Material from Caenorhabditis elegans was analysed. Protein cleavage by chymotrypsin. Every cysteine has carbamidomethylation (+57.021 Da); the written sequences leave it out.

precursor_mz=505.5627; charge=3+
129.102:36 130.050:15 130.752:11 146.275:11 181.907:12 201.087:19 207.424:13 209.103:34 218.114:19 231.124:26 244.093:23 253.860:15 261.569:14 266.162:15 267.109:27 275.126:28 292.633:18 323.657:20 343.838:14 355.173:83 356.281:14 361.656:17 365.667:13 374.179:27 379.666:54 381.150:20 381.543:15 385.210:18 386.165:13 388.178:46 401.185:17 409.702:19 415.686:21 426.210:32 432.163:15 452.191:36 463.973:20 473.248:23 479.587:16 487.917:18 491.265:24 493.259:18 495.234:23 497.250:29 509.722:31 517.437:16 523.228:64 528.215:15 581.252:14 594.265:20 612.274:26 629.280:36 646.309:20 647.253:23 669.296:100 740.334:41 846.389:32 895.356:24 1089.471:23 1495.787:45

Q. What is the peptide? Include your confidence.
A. KHHENEAGDAAHAQ (near certain, 99%)

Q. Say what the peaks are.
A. y1-NH3+ at 130.050; y2-NH3+ at 201.087; int(AH) at 209.103; y2+ at 218.114; int(EN) at 244.093; b2+ at 266.162; int(HE) at 267.109; int(HH) at 275.126; b5++ at 323.657; y3+ at 355.173; b6-NH3++ at 379.666; int(HEN) at 381.150; b3-H2O+ at 385.210; b6++ at 388.178; y4+ at 426.210; y5+ at 497.250; b9++ at 509.722; y6-H2O+ at 594.265; y6+ at 612.274; b5-NH3+ at 629.280; b5+ at 646.309; y7+ at 669.296; y8+ at 740.334; b7+ at 846.389; b10+ at 1089.471

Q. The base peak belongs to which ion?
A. The ion at m/z 669.296 is y7+, corresponding to the last 7 residues (GDAAHAQ), charge 1+.

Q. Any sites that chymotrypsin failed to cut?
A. None present.

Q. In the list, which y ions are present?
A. y2, y3, y4, y5, y6, y7 and y8.

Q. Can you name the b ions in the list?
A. b2, b5, b6, b7, b9 and b10.